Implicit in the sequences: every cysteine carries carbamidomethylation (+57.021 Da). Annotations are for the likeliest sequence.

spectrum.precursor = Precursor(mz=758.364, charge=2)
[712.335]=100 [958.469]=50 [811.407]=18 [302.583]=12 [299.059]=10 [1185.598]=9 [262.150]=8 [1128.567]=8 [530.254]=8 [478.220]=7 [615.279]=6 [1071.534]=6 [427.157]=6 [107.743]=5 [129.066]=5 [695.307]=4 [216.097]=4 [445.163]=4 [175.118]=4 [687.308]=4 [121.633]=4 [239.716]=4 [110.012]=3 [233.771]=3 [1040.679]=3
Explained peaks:
175.12 y1 +R
262.15 y2 +S
478.22 y4 +SE
615.28 y5 +H
712.34 y6 +P
811.41 y7 +V
958.47 y8 +F
1128.57 y10 +GI
1185.60 y11 +G
129.07 b2 +GA
216.10 b3 +S
445.16 b6 +DGG
695.31 y6-NH3
427.16 b6-H2O
687.31 b8-H2O
ID: GASDGGIFVPHSESR
Posterior probability: 0.99
Mods: none; Theoretical neutral mass: 1514.7114 Da; Explained intensity: 81%; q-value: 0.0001; Protein: Large ribosomal subunit protein uL18 C-terminal eukaryotes domain-containing protein (ASPBRDRAFT_205847, A0A1L9UQ42); Residues: 172-186; Protein's organism: Aspergillus brasiliensis; Neutral mass: 1514.713 Da; Stretches of unproven order: G1-A2, S12-E13

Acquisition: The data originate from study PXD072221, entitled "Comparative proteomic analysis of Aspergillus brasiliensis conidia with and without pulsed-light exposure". In terms of species, the sample is from Aspergillus brasiliensis CBS 101740. The sample: strain: CBS 101740; material: conidia; treatment: untreated control; dose: 0 J/cm2. The protease here was trypsin. Acquired on Q Exactive HF.